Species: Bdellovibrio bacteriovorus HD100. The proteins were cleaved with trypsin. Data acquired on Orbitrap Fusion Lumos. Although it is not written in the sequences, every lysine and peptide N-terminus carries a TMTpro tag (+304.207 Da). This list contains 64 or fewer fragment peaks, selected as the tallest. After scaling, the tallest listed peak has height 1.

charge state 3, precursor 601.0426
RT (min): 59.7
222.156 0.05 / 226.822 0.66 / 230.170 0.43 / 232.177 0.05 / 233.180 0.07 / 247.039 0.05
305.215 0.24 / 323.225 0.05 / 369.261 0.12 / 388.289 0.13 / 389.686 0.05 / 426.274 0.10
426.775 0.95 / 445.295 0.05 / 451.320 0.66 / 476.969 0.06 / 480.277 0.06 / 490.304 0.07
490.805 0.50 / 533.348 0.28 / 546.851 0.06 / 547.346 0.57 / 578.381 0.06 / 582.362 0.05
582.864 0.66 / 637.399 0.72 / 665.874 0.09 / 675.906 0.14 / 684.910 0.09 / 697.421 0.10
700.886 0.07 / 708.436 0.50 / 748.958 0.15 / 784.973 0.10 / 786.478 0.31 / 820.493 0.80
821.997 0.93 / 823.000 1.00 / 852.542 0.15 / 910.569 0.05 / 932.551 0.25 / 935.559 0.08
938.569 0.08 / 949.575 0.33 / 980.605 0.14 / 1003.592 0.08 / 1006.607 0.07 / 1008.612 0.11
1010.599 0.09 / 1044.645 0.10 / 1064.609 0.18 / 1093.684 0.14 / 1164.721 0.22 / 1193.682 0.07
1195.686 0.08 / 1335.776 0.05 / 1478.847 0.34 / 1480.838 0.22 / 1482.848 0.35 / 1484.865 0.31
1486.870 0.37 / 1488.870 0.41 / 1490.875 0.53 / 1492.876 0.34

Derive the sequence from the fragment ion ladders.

The precursor ion (m/z 601.0426, charge 3+) has a neutral mass of 1800.106 Da.

Series: y; read from: C-terminus; start: water plus a proton (19.018):
y1 451.320: +432.302 = K(+304.21)
y2 637.399: +186.079 = W
y3 708.436: +71.037 = A
y5 949.575: +241.139 = a gap that fits L/I + Q (order open)
y6 1064.609: +115.034 = D
From the last y ion to the whole peptide (MH+): 736.50 = K(+304.21) with the terminal +304.21

Start at 1.007 (a proton) and follow the b series from the N-terminus:
b2 852.542: +851.535 = a gap that fits D + K(+304.21), after taking off the terminal +304.21 (order open)
b3 980.605: +128.063 = Q
b4 1093.684: +113.079 = L/I
b5 1164.721: +71.037 = A
From: last b ion; to: whole peptide (MH+ - H2O); difference: 618.38 = a gap that fits K(+304.21) + W (order open)

Peptide match KDQLAWK; calc. mass 1800.108 Da. The ladders do not distinguish L from I.

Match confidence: firm, 99%
Interpreted peaks: 451.320 y1+ | 637.399 y2+ | 708.436 y3+ | 949.575 y5+ | 1064.609 y6+ | 369.261 b1++ | 852.542 b2+ | 426.775 b2++ | 980.605 b3+ | 490.805 b3++ | 1093.684 b4+ | 547.346 b4++ | 1164.721 b5+ | 582.864 b5++ | 675.906 b6++ | 932.551 y5-NH3+ | 305.215 cleaved tag